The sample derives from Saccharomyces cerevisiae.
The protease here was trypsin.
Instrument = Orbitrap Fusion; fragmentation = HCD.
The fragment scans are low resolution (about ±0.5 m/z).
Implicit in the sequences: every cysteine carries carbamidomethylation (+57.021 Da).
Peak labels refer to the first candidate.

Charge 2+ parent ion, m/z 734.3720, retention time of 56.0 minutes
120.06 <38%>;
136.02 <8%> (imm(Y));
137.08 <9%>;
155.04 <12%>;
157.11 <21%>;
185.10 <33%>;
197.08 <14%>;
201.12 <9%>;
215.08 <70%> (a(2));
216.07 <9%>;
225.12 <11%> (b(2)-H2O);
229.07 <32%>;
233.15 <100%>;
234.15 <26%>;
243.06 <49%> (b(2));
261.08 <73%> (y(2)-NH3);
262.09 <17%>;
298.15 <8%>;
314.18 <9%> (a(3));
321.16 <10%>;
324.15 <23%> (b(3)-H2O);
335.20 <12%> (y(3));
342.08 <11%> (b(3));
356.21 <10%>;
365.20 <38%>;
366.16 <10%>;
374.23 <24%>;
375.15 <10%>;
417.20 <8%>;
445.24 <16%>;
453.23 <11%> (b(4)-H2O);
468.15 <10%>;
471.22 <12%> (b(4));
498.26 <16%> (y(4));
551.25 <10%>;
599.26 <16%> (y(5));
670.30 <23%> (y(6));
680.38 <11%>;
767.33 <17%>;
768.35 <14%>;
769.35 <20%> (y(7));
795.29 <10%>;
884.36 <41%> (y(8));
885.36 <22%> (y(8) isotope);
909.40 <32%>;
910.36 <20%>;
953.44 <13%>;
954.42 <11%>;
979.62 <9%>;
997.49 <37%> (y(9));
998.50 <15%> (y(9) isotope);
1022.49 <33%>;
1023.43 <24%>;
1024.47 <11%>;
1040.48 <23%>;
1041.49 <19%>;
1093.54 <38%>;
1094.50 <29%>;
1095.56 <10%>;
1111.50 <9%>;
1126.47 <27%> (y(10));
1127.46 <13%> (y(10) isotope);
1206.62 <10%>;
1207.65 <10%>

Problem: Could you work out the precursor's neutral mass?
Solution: 1466.729 Da, from (m/z − 1.00728) × 2.

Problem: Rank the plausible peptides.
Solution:
* EIVEIDVATYGMK (prob. 0.99)